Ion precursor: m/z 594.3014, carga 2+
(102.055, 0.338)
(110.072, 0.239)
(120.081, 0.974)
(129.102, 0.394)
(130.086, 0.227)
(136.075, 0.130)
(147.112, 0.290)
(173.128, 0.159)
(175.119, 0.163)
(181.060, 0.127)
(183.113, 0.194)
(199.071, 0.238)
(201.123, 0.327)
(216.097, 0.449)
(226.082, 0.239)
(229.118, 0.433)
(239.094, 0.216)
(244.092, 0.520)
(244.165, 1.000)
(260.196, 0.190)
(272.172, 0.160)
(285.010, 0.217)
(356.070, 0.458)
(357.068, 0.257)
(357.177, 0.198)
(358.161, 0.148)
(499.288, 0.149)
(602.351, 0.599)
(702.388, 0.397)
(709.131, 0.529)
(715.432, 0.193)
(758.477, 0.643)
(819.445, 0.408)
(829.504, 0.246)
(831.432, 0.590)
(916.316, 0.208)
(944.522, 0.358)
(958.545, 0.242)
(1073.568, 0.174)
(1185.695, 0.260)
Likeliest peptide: NELEWQQLK
Certainty: highly likely
Precursor error: -8.4 ppm
Share of listed intensity explained: 34%
Backbone bonds with an ion: 6 of 8
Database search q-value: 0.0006
Order taken from the database: W5-Q7
Peak assignments:
831.432  y6
244.092  b2
216.097  a2
702.388  y5
129.102  y1-H2O
944.522  y7
102.055  Imm-E
147.112  y1
226.082  b2-H2O
130.086  y1-NH3
357.177  b3
260.196  y2
1073.568  y8
499.288  y4-NH3

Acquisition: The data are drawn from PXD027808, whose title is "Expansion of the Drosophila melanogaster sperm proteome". Organism of origin: Drosophila melanogaster. Experimental condition: strain: w1118; material: sperm from seminal vesicles; time: 7 days old; medium: cornmeal medium. Cleavage enzyme: trypsin. Instrument of acquisition: Q Exactive.